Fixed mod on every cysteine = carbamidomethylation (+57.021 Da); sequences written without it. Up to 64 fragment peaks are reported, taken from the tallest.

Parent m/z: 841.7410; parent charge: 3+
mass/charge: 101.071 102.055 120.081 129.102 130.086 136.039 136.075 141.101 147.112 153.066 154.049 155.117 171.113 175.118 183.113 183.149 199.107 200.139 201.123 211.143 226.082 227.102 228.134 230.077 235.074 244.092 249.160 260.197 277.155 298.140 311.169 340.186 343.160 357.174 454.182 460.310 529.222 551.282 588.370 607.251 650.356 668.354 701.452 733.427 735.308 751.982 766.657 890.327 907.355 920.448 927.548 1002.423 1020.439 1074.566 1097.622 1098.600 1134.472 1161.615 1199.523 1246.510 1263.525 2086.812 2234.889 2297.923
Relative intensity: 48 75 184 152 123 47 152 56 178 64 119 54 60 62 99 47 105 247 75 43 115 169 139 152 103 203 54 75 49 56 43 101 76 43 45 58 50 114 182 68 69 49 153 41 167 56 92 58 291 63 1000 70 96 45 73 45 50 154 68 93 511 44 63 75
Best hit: TPM[Oxidation]GGFQGDLNEVSM[Oxidation]PELGATVIK
Certainty: firm
Modifications: oxidation on M3 and oxidation on M15 | Formula: C108H175N27O38S2 | Precursor mass error: -0.8 ppm | Backbone bonds with an ion: 14 of 23 | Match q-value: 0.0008
Peak assignments:
  101.071 immonium Q
  102.055 immonium E
  120.081 immonium F
  129.102 y1-H2O
  130.086 y1-NH3
  147.112 y1
  171.113 a2
  183.113 internal TV-H2O
  199.107 b2
  200.139 internal LN-CO
  201.123 internal TV
  226.082 internal NE-H2O
  227.102 internal PE
  228.134 internal LN
  235.074 internal SM[Oxidation]
  244.092 internal NE
  260.197 y2
  340.186 internal PEL
  343.160 internal DLN
  357.174 internal LNE
  460.310 y4
  588.370 y6
  607.251 b6
  701.452 y7
  735.308 b7
  890.327 b9-NH3
  907.355 b9
  927.548 y9
  1002.423 b10-H2O
  1020.439 b10
  1134.472 b11
  1161.615 y11
  1199.523 b12-CH4SO
  1246.510 b12-NH3
  1263.525 b12

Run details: Digestion of the proteins employed trypsin. Mass spectrometer used: Q Exactive. Peaks come from MaxQuant's processed lists, in which most multiply charged fragments are given as 1+.